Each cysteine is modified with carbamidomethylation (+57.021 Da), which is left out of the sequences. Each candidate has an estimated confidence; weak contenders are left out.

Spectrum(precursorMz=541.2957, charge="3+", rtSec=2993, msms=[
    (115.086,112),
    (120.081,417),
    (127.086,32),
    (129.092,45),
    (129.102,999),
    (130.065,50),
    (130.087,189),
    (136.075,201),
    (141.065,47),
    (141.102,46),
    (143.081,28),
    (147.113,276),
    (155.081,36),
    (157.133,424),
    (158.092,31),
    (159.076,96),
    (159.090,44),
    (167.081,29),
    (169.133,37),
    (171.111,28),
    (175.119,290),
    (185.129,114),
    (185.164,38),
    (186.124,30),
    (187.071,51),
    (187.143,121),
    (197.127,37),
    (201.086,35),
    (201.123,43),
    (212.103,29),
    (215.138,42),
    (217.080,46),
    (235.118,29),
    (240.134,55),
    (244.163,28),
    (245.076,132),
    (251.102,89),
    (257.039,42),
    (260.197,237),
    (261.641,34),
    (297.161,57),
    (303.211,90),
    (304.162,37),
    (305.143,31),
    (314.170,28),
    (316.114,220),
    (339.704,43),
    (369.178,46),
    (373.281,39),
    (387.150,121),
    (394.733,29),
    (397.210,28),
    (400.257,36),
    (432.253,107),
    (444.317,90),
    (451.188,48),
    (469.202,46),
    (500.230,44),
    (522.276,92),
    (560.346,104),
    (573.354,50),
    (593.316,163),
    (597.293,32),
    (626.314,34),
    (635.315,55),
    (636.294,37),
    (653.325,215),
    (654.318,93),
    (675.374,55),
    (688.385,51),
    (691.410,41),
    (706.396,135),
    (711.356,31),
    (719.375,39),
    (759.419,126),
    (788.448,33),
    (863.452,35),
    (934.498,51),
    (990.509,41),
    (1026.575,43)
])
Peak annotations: {"y(1)-H2O+": 129.102, "y(1)-NH3+": 130.087, "y(1)+": 147.113, "a(2)+": 157.133, "b(2)+": 185.129, "y(3)++": 187.143, "y(2)+": 260.197, "EAI internal": 314.170, "ADE internal": 316.114, "y(3)+": 373.281, "ADEA internal": 387.150, "PLAD internal": 397.210, "y(4)+": 444.317, "b(5)-NH3+": 451.188, "y(5)+": 573.354, "b(7)-H2O+": 635.315, "b(7)-NH3+": 636.294, "b(7)+": 653.325, "y(6)+": 688.385, "y(14)++": 719.375, "y(7)+": 759.419, "b(9)+": 863.452, "b(10)+": 934.498, "y(10)+": 1026.575}
Match: ALN(-17.03)GEKGPLADEAIIK, probability 0.70 / something else, probability 0.30
Observed mass: 1620.865 Da

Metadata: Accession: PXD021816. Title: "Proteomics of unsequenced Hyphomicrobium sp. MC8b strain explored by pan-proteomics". Organism of origin: Hyphomicrobium sp. MC8b. Proteolysis was carried out with trypsin. The mass spectrometer used for acquisition was Q Exactive HF.